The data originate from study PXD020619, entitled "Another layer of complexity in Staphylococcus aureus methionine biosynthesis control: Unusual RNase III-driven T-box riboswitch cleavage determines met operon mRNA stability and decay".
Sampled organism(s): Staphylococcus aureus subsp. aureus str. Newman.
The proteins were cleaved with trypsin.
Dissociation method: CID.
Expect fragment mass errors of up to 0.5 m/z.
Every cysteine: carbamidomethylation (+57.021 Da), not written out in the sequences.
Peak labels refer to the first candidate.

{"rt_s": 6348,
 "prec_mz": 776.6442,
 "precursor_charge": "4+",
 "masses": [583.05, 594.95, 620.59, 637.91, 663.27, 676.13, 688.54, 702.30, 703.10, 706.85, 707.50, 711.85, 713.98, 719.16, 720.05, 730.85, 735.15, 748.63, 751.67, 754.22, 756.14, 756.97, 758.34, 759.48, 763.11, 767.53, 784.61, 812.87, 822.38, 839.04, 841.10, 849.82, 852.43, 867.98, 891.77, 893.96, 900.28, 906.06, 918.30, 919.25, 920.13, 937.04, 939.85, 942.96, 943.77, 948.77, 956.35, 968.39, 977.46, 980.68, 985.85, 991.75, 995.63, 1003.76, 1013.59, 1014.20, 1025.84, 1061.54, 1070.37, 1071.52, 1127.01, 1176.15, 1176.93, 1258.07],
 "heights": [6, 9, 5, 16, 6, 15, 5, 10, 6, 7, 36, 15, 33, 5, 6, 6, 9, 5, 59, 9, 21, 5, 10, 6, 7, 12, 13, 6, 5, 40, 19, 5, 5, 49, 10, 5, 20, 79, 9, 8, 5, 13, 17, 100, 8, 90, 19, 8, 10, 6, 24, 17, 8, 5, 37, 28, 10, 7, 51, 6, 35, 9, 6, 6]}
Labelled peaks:
* 756.14 = y14(2+)
* 841.10 = y16(2+)
* 891.77 = y17(2+)
* 594.95 = y17(3+)
* 956.35 = y18(2+)
* 637.91 = y18(3+)
* 1013.59 = y19(2+)
* 676.13 = y19(3+)
* 1070.37 = y20(2+)
* 713.98 = y20(3+)
* 1127.01 = y21(2+)
* 751.67 = y21(3+)
* 1176.15 = y22(2+)
* 784.61 = y22(3+)
* 839.04 = y23(3+)
* 867.98 = y24(3+)
* 906.06 = y25(3+)
* 948.77 = y26(3+)
* 991.75 = y27(3+)
* 852.43 = b7
Leading candidate: MEQNSYVIIDETGIHARPATMLVQTASK [firm]
Chemical formula: C133H219N37O44S2; Monoisotopic mass: 3102.5478 Da; Bonds covered: 13 of 27; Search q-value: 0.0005; Precursor neutral mass: 3102.548 Da